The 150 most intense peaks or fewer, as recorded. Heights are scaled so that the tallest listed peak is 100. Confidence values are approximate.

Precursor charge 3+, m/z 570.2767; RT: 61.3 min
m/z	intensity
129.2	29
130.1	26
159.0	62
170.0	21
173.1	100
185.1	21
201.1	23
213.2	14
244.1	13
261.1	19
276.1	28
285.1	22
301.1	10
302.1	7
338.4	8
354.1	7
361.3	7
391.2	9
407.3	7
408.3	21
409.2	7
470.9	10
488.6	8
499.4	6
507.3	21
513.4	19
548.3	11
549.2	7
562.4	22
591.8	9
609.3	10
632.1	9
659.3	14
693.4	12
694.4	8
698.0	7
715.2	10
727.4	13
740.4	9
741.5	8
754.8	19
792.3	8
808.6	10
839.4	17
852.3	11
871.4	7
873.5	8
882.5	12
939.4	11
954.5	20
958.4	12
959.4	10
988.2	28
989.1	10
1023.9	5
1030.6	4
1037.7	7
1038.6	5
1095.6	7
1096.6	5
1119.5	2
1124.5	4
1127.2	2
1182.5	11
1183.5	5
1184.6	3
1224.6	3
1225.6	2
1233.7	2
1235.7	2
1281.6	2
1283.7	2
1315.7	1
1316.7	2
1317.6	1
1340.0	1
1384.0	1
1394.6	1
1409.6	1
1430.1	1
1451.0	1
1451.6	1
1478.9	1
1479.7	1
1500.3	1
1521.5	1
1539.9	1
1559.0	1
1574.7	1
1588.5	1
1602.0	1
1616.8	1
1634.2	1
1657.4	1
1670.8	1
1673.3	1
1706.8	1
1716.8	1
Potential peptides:
* SINLVSHSMMAFDTR (prob. 99%)
Modified residues: none
Calculated mass: 1707.8073 Da
Bonds covered: 11 of 14
Source protein: Vacuolar protein sorting 13D (Vps13d, B1ART2)
Measured neutral mass: 1707.808 Da
Order not shown by the fragments: S1-I2, A11-F12, T14-R15
Marked peaks:
* 173.1 = a2
* 276.1 = y2
* 201.1 = b2
* 754.8 = y13^2
* 958.4 = y8
* 1182.5 = y10
* 548.3 = y9^2
* 609.3 = y5
* 470.9 = y8-H2O^2
* 591.8 = y10^2
* 740.4 = y6
* 391.2 = y3
* 698.0 = y12^2
* 871.4 = y7
* 1095.6 = y9
* 1183.5 = y10 13C
* 1096.6 = y9 13C
* 1281.6 = y11
* 1394.6 = y12

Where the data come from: In terms of species, the sample is from Mus musculus. The sample: strain: Swiss; material: brain synaptic membrane fraction; time: postnatal day 15. Peptides were generated by digestion with trypsin. How were the spectra acquired? On Orbitrap Fusion, using HCD. Fragment m/z values are accurate only to about 0.5.